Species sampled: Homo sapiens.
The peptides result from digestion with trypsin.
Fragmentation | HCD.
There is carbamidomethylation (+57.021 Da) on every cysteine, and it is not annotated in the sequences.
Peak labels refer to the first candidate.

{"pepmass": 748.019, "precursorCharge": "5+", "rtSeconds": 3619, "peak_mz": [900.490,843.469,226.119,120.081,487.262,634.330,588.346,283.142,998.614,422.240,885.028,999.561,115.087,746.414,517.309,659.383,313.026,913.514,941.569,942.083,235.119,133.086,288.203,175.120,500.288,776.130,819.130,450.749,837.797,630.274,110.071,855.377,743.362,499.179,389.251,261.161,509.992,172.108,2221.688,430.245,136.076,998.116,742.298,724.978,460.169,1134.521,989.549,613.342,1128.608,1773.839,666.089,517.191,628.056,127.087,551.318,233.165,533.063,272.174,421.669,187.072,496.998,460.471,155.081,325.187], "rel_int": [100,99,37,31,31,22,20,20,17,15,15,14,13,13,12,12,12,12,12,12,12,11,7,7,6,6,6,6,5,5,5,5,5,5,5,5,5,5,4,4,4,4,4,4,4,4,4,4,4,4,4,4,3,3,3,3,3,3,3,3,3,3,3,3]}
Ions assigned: imm. H at 110.07; internal GP-CO at 127.09; internal GP at 155.08; y1 at 175.12; internal GE at 187.07; internal PQ at 226.12; b2 at 235.12; internal GPQ at 283.14; y2 at 288.20; internal PQV at 325.19; y3 at 389.25; y8 2+ at 422.24; y9 2+ at 450.75; y10 2+ at 500.29; y4 at 517.31; b10 2+ at 551.32; y5 at 588.35; b17 3+ at 628.06; y6 at 659.38; y7 at 746.41; b24 3+ at 837.80; y8 at 843.47; b16 2+ at 885.03; y9 at 900.49; b17 2+ at 941.57; b18 2+ at 998.12; b18 2+ M+1 at 998.61; y10 at 999.56
Peptide candidates:
1. HPSIRNPVSLVVTRLVILGSGEEGPQVGPSAAQTLR selected as M+1 [0.55]
2. HPSIRNPVSLVVTRLVILGSGEEGPQ(deam)VGPSAAQTLR [0.35]
From protein: A disintegrin and metalloproteinase with thrombospondin motifs 4 (ADAMTS4, O75173)
Residues: 255-290
Organism: Homo sapiens
Observed mass: 3735.059 Da (M+1 peak)